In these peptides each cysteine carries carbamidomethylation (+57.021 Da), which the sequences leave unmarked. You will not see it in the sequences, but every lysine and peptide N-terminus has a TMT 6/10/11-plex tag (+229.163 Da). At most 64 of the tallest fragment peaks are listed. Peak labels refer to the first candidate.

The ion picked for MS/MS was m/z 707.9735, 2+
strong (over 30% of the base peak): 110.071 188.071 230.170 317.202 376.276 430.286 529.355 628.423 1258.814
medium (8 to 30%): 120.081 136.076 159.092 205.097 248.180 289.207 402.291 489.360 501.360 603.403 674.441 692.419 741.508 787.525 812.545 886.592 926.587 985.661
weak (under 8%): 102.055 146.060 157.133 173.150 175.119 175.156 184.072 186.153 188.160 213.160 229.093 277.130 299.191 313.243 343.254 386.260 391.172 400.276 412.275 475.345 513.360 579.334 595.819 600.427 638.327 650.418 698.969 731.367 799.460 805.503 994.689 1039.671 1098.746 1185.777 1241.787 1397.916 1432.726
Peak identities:
int LV	213.160
intact tag	230.170
a(1)	289.207
b(1)	317.202
y(1)	376.276
a(2)	402.291
b(2)-H2O	412.275
b(2)	430.286
y(2)	489.360
a(3)	501.360
b(3)	529.355
a(4)	600.427
y(3)	603.403
b(4)	628.423
y(4)	674.441
precursor-H2O++	698.969
b(5)	741.508
y(5)	787.525
b(6)	812.545
y(6)	886.592
b(7)	926.587
y(7)	985.661
b(8)	1039.671
y(8)	1098.746
Sequence: SLVVLANIK
Assignment confidence: firm
Modified residues: only the fixed ones; Chemical formula: C60[13C]8H121N13[15N]2O16; Calculated monoisotopic mass: 1413.9325 Da; Mass error: -0.0 ppm; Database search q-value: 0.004; Protein: Acetyl-CoA acetyltransferase, mitochondrial (ACAT1, P24752); Protein positions: 357-365; Species: Homo sapiens; Measured neutral mass: 1413.932 Da; Stretches of unproven order: none

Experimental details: Organism of origin: Homo sapiens. Recorded for this sample: material: esophageal biopsy; multiplexed: Barrett's esophagus, paired adjacent normal and non-Barrett's control biopsies. Digestion was done with trypsin. The peptides were measured on Q Exactive HF-X. Fragment m/z values are singly charged equivalents where a charge could be assigned, and as recorded otherwise.